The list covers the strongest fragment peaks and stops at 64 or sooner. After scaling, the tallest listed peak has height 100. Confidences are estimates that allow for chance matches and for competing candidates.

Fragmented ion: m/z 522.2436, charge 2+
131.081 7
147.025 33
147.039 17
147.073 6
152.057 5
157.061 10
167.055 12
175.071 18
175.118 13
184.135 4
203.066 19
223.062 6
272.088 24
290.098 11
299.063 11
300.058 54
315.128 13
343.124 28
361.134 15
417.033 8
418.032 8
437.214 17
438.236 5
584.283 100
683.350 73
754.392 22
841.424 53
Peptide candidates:
1) SDSAVFFDR 99%
Mods: none; Chemical formula: C46H66N12O16; Backbone bonds with an ion: 6 of 8; Protein: Hephaestin-like protein 1 (A0A913XNT6); Protein positions: 420-428; Neutral mass: 1042.473 Da; Residues the ladder does not order: S1-D2, F7-D8
Labelled peaks:
131.081 7 n/a
147.025 33 n/a
147.039 17 n/a
147.073 6 n/a
152.057 5 n/a
157.061 10 n/a
167.055 12 n/a
175.071 18 a(2)
175.118 13 y(1)
184.135 4 n/a
203.066 19 b(2)
223.062 6 n/a
272.088 24 b(3)-18
290.098 11 b(3)
299.063 11 n/a
300.058 54 n/a
315.128 13 n/a
343.124 28 b(4)-18
361.134 15 b(4)
417.033 8 n/a
418.032 8 n/a
437.214 17 y(3)
438.236 5 n/a
584.283 100 y(4)
683.350 73 y(5)
754.392 22 y(6)
841.424 53 y(7)

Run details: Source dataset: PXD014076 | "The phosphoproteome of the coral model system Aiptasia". Derived from Exaiptasia diaphana. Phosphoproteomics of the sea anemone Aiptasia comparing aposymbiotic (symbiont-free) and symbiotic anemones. Sample conditions: material: whole anemones; extract: TiO2 phosphopeptide enrichment after high pH fractionation. Digestion of the proteins employed trypsin. Where isotope peaks gave a fragment's charge, it was converted to its singly charged m/z.